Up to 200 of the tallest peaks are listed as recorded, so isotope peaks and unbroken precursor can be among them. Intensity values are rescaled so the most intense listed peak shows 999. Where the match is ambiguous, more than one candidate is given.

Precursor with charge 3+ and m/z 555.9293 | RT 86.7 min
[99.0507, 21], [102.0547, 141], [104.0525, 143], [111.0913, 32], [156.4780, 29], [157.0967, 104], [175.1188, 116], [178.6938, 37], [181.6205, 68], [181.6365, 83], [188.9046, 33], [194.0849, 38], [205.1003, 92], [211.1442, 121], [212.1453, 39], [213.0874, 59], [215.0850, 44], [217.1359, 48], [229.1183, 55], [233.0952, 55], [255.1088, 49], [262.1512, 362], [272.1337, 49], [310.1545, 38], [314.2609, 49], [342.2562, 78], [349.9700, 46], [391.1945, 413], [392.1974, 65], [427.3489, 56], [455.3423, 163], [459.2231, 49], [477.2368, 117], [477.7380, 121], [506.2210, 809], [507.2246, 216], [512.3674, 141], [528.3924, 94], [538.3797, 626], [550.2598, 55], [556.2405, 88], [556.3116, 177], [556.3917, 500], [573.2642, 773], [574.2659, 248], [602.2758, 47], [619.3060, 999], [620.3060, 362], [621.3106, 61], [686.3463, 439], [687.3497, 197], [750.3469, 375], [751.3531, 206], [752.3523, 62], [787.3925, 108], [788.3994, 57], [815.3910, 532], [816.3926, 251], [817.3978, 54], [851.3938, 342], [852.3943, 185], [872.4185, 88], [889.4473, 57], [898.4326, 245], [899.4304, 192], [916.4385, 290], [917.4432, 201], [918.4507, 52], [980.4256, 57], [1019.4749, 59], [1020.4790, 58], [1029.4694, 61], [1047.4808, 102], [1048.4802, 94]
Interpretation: DRVSDLETMLDESR (99%)
PTMs: none; Molecular formula: C66H112N20O28S; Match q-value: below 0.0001; Measured neutral mass: 1664.766 Da; Order taken from the database: D1-R2, V3-D5
Fragment assignments: [(175.1188, "y1"), (262.1512, "y2"), (391.1945, "y3"), (506.2210, "y4"), (619.3060, "y5"), (310.1545, "y5(2+)"), (750.3469, "y6"), (851.3938, "y7"), (272.1337, "b2"), (573.2642, "b5"), (686.3463, "b6"), (815.3910, "b7"), (916.4385, "b8"), (1047.4808, "b9"), (602.2758, "y5-NH3"), (255.1088, "b2-NH3"), (898.4326, "b8-H2O"), (1029.4694, "b9-H2O"), (787.3925, "a7"), (550.2598, "precursor-NH3(3+)"), (205.1003, "int TM-CO"), (215.0850, "int TM-H2O"), (229.1183, "int DL"), (233.0952, "int TM"), (102.0547, "immonium E"), (104.0525, "immonium M"), (392.1974, "y3 13C"), (507.2246, "y4 13C"), (574.2659, "b5 13C"), (620.3060, "y5 13C"), (621.3106, "y5 13C2"), (687.3497, "b6 13C"), (751.3531, "y6 13C"), (752.3523, "y6 13C2"), (788.3994, "a7 13C"), (816.3926, "b7 13C"), (817.3978, "b7 13C2"), (852.3943, "y7 13C"), (899.4304, "b8-H2O 13C"), (917.4432, "b8 13C"), (918.4507, "b8 13C2"), (1048.4802, "b9 13C")]

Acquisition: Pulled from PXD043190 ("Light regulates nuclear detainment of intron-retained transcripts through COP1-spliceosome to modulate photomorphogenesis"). Origin (species): Arabidopsis thaliana. The sample: genotype: DCS2 overexpression (YFP tag); treatment: immunoprecipitation bait DCS2 (YFP tag). The digesting enzyme was trypsin. The spectra come from Orbitrap Fusion, and fragmentation was by HCD.